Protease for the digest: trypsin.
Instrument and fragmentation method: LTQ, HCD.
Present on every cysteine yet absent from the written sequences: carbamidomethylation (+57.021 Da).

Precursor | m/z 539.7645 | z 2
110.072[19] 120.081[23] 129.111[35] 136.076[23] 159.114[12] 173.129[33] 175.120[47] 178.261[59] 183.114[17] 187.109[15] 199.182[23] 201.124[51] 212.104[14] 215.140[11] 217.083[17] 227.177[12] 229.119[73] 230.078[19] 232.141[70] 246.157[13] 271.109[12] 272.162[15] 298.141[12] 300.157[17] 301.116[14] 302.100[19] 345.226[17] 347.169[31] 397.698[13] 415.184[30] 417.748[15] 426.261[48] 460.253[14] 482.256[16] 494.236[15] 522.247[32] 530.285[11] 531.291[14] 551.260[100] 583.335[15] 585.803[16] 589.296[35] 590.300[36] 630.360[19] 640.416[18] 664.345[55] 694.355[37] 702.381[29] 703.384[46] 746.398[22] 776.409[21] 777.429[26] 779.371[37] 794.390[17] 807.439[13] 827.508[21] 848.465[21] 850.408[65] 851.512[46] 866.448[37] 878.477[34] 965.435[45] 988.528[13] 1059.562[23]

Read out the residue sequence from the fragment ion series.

The 2+ precursor ion, m/z 539.7645, has neutral mass 1077.514 Da.

y ladder from the C-terminus, baseline water + proton = 19.018:
y1 175.120: +156.102 = R
y2 232.141: +57.021 = G
y3 347.169: +115.028 = a mass that would fit D
y4 494.236: +147.067 = F
y5 551.260: +57.024 = G
y6 664.345: +113.085 = L/I
y7 779.371: +115.026 = D
y8 850.408: +71.037 = A
y9 965.435: +115.027 = D
MH+ - last y ion: 113.09 = L/I

b ions in order from the N-terminus, measured from a proton (1.007):
b2 229.119: +228.112 = a gap consistent with D + L/I, or E + V, or M + P
b3 300.157: +71.038 = A
b4 415.184: +115.027 = D

Reading, N- to C-terminus: LDADLGF[115.028]GR (unresolved stretches are given as masses). Each L may be isoleucine.

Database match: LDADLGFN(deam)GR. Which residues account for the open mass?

115.028 = N(deam) (calculated 115.027)
Whole peptide: calculated 1077.509 Da, measured 1077.514.

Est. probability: 99%
Assignments:
551.26 y5
229.12 b2
232.14 y2
850.41 y8
664.35 y6
201.12 a2
175.12 y1
965.44 y9
779.37 y7
347.17 y3
415.18 b4
120.08 imm F
302.10 int. DAD
300.16 b3
272.16 a3
494.24 y4